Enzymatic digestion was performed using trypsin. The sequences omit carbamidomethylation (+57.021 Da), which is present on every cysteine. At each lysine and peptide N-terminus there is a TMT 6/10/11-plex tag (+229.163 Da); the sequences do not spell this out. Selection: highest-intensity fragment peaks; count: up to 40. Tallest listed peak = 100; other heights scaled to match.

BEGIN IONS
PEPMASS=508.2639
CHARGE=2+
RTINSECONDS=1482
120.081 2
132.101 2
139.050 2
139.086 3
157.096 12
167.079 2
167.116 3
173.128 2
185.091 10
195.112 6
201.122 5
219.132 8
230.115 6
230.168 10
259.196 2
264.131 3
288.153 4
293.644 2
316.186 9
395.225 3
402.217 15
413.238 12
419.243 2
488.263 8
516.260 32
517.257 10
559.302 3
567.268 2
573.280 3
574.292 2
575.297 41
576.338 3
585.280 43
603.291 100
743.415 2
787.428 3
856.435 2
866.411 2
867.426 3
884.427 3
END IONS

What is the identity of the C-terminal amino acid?
Leucine or isoleucine, written L/I.

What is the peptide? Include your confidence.
GDNSPPSL
Match probability: 99%

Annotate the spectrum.
b4	603.29
b4-18	585.28
a4	575.30
b3	516.26
b2	402.22
internal-SP-28	157.10
y4	413.24
intact tag	230.17
internal-SP	185.09
y3	316.19
a3	488.26
y2	219.13
internal-PP	195.11
y2-18	201.12
internal-PP-28	167.12
y4-18	395.23
b7	884.43
internal-SP-18	167.08
b7-18	866.41
a7	856.44
y1	132.10
a1	259.20

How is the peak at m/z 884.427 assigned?
m/z 884.427 = b7; the first 7 residues (GDNSPPS), charge 1+.

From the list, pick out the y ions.
y1, y2, y3 and y4.

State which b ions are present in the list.
b2, b3, b4 and b7.

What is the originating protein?
Cyanobacterial aminoacyl-tRNA synthetase CAAD domain-containing protein (HaLaN_10459, A0A699YXN3, Haematococcus lacustris), residues 148 to 155.